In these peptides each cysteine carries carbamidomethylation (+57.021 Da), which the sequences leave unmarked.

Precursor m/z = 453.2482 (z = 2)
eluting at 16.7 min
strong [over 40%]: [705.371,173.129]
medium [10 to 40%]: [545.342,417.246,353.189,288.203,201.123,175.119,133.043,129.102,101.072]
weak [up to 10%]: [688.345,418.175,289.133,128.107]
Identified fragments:
- 175.12: y1 +R
- 288.20: y2 +I
- 417.25: y3 +E
- 545.34: y4 +K
- 705.37: y5 +C
- 353.19: y5++
- 201.12: b2 +TV
- 688.35: y5-NH3
- 173.13: a2
- 289.13: internal CK
- 418.18: internal CKE
- 133.04: immonium C(cam)
Likeliest peptide: TVCKEIR - very strong, 99%
Mods: only the fixed ones
Calculated mass: 904.4800 Da
Explained intensity: 88%
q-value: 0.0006
Source protein: Clusterin (CLU, Q29482)
Neutral mass: 904.482 Da
Order taken from the database: T1-V2

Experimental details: The sample analysed here came from Equus caballus. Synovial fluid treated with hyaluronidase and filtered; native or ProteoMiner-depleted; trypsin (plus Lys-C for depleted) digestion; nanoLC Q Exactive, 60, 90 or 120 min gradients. Experimental condition: material: synovial fluid; extract: native (no depletion). Enzyme used for proteolysis: trypsin. Data acquired on Q Exactive.